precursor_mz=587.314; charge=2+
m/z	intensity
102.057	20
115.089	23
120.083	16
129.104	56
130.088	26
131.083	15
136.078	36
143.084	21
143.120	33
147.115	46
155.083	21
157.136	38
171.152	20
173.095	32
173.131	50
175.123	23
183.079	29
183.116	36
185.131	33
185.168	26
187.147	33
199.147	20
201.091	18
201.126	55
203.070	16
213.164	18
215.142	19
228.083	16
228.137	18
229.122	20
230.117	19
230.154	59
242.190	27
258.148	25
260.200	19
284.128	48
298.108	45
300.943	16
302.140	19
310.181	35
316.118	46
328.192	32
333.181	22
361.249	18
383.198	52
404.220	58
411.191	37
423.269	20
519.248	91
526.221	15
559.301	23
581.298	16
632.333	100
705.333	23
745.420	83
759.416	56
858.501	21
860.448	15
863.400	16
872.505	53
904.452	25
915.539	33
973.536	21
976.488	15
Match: EADIIIN[+0.9840]AGEK, probability 0.99
Backbone bonds with an ion: 8 of 10
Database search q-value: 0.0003
Source protein: Protein translocase subunit SecA (secA, A0A2X0R1Y7)
Protein positions: 466-476
Species: Brochothrix thermosphacta
Measured neutral mass: 1172.613 Da
Residues whose order the peaks leave open: E1-A2, G9-E10
Peak identities: 632.333 = y6, 519.248 = y5, 745.420 = y7, 404.220 = y4, 129.104 = y1-H2O, 147.115 = y1, 316.118 = b3, 298.108 = b3-H2O, 411.191 = b4-H2O, 173.095 = a2, 183.079 = b2-H2O, 130.088 = y1-NH3, 258.148 = y2-H2O, 333.181 = y3, 973.536 = y9, 858.501 = y8, 102.057 = a1, 201.091 = b2

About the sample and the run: Sample details: material: bacterial cells; medium: meat simulation medium; time: exponential growth phase. Digestion was done with trypsin. Acquisition details: instrument Q Exactive HF-X, fragmentation HCD.